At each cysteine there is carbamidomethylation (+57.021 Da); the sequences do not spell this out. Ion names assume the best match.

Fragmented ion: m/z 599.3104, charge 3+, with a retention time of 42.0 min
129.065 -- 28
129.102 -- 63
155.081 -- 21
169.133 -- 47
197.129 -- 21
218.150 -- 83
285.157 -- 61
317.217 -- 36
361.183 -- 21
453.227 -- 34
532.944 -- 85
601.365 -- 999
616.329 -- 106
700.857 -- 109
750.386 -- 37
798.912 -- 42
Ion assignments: b2 at 129.065 | y1-H2O at 129.102 | y2 at 218.150 | y15^3 at 532.944 | y6 at 616.329 | y13^2 at 700.857 | y14^2 at 750.386 | y15^2 at 798.912
Candidate peptides:
* GAAPVAEKAEQQPATEAK (confidence 90%)
Modified residues: none
Calculated monoisotopic mass: 1794.9112 Da
Precursor error: -1.0 ppm
Share of listed intensity explained: 31%
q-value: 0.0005
Protein match: Ribonuclease R (rnr, Q88DE6)
Residues: 760-777
Neutral mass: 1794.909 Da

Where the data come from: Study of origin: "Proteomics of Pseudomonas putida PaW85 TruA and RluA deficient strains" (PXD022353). The material is from Pseudomonas putida KT2440. Sample details: strain: PaW85 (KT2440 isogenic); material: whole cells; genotype: wild type; medium: M9 glucose + casamino acids; time: mid-log phase. The digesting enzyme was trypsin. Instrument used: LTQ Orbitrap XL.